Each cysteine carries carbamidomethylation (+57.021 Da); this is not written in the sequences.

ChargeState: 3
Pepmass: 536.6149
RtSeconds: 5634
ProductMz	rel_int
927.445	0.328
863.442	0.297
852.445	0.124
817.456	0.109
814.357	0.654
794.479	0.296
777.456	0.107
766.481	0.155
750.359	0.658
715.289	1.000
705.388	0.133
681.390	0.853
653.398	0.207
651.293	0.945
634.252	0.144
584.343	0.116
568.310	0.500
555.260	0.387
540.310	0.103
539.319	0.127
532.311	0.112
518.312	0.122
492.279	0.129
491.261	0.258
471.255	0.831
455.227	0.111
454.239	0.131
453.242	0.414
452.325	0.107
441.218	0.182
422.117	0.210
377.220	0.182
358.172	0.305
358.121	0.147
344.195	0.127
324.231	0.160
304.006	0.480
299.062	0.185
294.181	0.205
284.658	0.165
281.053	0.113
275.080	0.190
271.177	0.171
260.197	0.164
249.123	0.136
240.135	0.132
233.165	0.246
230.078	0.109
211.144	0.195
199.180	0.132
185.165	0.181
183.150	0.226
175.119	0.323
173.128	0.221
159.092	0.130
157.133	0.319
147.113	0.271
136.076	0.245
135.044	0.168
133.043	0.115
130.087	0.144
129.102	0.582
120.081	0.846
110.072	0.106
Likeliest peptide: DNKLPILVCNM[Oxidation]FK
Assignment confidence: 99%
PTMs: oxidation on M11; Theoretical neutral mass: 1606.8211 Da; Precursor error: +1.1 ppm; Bond coverage: 11 of 12; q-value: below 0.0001; Taxon: Helicobacter cinaedi; Precursor neutral mass: 1606.823 Da; Stretches of unproven order: D1-N2
Explained peaks: y1 (147.113), y2 (294.181), y3 (441.218), y4 (555.260), y5 (715.289), y6 (814.357), y7 (927.445), b2 (230.078), b3 (358.172), b4 (471.255), b5 (568.310), b5++ (284.658), b6 (681.390), b7 (794.479), y1-H2O (129.102), y1-NH3 (130.087), y3-CH4SO (377.220), y4-CH4SO (491.261), y5-CH4SO (651.293), y6-CH4SO (750.359), y7-CH4SO (863.442), b4-H2O (453.242), b7-NH3 (777.456), a6 (653.398), a7 (766.481), int. LP-CO (183.150), int. LP (211.144), int. CN (275.080), int. LPI (324.231), int. CNM[Oxidation] (422.117), int. KLPI (452.325), imm(F) (120.081), imm(C(cam)) (133.043)

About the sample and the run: Sample organism: Helicobacter cinaedi CCUG 18818 = ATCC BAA-847. Digested with trypsin. The instrument was Q Exactive HF.